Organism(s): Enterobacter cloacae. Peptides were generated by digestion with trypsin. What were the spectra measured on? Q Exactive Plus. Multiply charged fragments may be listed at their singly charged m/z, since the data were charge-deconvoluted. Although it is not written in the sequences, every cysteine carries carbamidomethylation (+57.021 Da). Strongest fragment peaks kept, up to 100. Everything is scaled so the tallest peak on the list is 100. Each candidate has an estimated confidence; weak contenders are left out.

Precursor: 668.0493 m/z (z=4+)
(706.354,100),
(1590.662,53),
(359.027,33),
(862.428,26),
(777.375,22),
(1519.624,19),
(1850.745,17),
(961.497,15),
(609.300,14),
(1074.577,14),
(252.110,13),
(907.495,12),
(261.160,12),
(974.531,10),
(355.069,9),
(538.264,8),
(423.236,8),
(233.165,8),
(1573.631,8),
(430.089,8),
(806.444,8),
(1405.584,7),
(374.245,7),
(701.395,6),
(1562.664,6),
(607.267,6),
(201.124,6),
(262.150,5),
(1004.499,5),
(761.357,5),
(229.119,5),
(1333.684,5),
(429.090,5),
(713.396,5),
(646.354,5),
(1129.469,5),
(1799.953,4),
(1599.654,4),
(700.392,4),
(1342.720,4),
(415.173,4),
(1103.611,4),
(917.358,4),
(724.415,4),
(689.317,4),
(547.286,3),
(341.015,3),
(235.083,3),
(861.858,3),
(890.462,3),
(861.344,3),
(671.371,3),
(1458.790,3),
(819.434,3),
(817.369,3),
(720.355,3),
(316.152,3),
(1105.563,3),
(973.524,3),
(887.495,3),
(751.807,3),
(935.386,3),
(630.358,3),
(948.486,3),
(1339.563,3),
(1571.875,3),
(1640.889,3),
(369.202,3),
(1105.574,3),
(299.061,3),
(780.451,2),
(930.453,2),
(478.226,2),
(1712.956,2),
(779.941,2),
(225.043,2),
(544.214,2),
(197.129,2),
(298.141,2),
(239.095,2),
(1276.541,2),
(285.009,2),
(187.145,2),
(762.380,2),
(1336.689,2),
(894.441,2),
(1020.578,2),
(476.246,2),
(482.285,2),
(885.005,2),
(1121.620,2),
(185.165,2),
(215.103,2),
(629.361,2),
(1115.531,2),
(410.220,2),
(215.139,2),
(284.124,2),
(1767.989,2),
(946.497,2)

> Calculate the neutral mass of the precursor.
Computed: 2668.168 Da. Method: (m/z − 1.00728) × 4.

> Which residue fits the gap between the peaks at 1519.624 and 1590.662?
The separation is 71.038, consistent with alanine (A) at residue mass 71.037.

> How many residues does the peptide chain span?
Length: 22 residues.

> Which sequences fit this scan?
NHYEYEVGHFENAMEIPADTFR [99%]

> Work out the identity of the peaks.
{"706.35": "y6+", "1590.66": "b13+", "1519.62": "b12+", "1850.75": "b15+", "609.30": "y5+", "252.11": "b2+", "538.26": "y4+", "423.24": "y3+", "1573.63": "b13-NH3+", "1405.58": "b11+", "1562.66": "a13+", "201.12": "int(EV-CO)", "229.12": "int(EV)", "1129.47": "b9+", "415.17": "b3+", "917.36": "b15-NH3++", "235.08": "b2-NH3+", "819.43": "y7+", "751.81": "b12-NH3++", "935.39": "b7+", "948.49": "y8+", "544.21": "b4+", "1276.54": "b10+", "410.22": "y7++", "284.12": "int(PAD)"}

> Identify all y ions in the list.
y3, y4, y5, y6, y7 and y8.

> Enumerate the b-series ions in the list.
b2, b3, b4, b7, b9, b10, b11, b12, b13 and b15.

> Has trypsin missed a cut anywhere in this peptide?
No, none.

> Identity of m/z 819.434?
Ion: y7+. m/z: 819.434. Corresponds to the last 7 residues (IPADTFR), charge 1+.